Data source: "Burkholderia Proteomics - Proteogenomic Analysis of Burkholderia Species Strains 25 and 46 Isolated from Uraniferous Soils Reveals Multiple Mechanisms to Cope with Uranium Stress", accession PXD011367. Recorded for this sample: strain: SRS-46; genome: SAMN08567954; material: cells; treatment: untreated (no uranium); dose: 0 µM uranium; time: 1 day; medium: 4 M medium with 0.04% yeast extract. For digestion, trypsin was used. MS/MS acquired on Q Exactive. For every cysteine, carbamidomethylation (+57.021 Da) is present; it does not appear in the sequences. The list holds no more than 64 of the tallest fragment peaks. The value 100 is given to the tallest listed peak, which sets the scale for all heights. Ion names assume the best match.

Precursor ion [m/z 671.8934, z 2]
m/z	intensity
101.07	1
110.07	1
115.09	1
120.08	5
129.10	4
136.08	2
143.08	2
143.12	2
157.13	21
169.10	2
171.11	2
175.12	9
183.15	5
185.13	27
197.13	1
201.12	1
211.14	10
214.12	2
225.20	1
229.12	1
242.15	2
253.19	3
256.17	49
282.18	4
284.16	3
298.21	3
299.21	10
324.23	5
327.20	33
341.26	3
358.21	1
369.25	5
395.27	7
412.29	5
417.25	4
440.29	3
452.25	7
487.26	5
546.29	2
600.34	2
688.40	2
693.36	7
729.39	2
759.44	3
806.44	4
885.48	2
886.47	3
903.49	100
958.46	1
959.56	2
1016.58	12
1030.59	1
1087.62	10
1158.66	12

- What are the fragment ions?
  115.09 is internal AA-CO, 120.08 is imm. F, 143.08 is internal AA, 157.13 is a2, 175.12 is y1, 183.15 is internal LP-CO, 185.13 is b2, 211.14 is internal LP, 256.17 is b3, 282.18 is internal ALP, 299.21 is a4, 324.23 is internal LPL, 327.20 is b4, 358.21 is internal PLF, 369.25 is internal LAAL, 395.27 is internal ALPL, 412.29 is a5, 417.25 is y3, 440.29 is b5, 452.25 is y7++, 487.26 is internal PLFE, 546.29 is y4, 600.34 is internal PLFEI, 693.36 is y5, 729.39 is internal PLFEIE, 806.44 is y6, 885.48 is y7-H2O, 886.47 is y7-NH3, 903.49 is y7, 1016.58 is y8, 1087.62 is y9, 1158.66 is y10

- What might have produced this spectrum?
  ALAALPLFEIER
Estimated probability: 90%
Runners-up: AIAALPLFEIER [10%]
The sequence fits with Ile and with Leu.

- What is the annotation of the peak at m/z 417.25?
  The signal at m/z 417.25 corresponds to y3, namely the last 3 residues (IER), charge 1+.